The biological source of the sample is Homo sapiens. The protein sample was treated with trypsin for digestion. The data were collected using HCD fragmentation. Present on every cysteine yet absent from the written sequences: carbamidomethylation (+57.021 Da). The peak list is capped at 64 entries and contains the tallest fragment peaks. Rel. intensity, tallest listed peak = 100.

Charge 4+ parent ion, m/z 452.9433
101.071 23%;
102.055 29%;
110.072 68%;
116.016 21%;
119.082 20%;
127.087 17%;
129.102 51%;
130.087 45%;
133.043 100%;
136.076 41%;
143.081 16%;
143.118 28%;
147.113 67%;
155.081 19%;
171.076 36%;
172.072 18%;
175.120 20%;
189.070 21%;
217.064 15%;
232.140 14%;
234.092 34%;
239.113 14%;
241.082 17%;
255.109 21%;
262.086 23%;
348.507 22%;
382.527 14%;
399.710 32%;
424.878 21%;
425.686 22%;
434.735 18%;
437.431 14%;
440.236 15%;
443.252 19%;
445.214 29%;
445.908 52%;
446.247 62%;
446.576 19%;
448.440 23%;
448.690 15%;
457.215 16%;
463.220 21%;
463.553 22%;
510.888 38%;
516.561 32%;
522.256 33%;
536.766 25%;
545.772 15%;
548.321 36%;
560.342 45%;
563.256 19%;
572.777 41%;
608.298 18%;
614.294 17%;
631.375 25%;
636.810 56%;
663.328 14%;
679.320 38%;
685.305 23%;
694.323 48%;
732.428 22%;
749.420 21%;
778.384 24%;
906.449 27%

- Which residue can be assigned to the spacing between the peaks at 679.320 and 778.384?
  gap=99.064; residue=valine (V); residue mass=99.068

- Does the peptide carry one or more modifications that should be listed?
  Yes, list deamidation on N4.

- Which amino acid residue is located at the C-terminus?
  Lysine (K)

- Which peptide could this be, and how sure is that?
  #1 CTCN(+0.98)GATHQVTCRDK [high]

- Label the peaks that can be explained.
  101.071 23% immonium Q;
102.055 29% n/a;
110.072 68% immonium H;
116.016 21% n/a;
119.082 20% n/a;
127.087 17% n/a;
129.102 51% y1-H2O;
130.087 45% y1-NH3;
133.043 100% a1;
136.076 41% n/a;
143.081 16% n/a;
143.118 28% n/a;
147.113 67% y1;
155.081 19% n/a;
171.076 36% n/a;
172.072 18% n/a;
175.120 20% n/a;
189.070 21% n/a;
217.064 15% n/a;
232.140 14% n/a;
234.092 34% a2;
239.113 14% internal-TH;
241.082 17% n/a;
255.109 21% n/a;
262.086 23% b2;
348.507 22% y8³⁺;
382.527 14% n/a;
399.710 32% n/a;
424.878 21% y11³⁺;
425.686 22% n/a;
434.735 18% n/a;
437.431 14% n/a;
440.236 15% n/a;
443.252 19% n/a;
445.214 29% y7-NH3²⁺;
445.908 52% n/a;
446.247 62% n/a;
446.576 19% n/a;
448.440 23% p-H2O⁴⁺;
448.690 15% p-NH3⁴⁺;
457.215 16% n/a;
463.220 21% y12³⁺;
463.553 22% y12³⁺+i;
510.888 38% n/a;
516.561 32% y13³⁺;
522.256 33% y8²⁺;
536.766 25% n/a;
545.772 15% n/a;
548.321 36% n/a;
560.342 45% n/a;
563.256 19% n/a;
572.777 41% y9²⁺;
608.298 18% y10²⁺;
614.294 17% n/a;
631.375 25% n/a;
636.810 56% y11²⁺;
663.328 14% n/a;
679.320 38% y5;
685.305 23% n/a;
694.323 48% y12²⁺;
732.428 22% n/a;
749.420 21% n/a;
778.384 24% y6;
906.449 27% y7

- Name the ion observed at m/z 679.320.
  m/z 679.320 is labelled y5, which refers to the last 5 residues (TCRDK), charge 1+.

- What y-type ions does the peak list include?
  y1, y5, y6, y7, y8, y9, y10, y11, y12 and y13.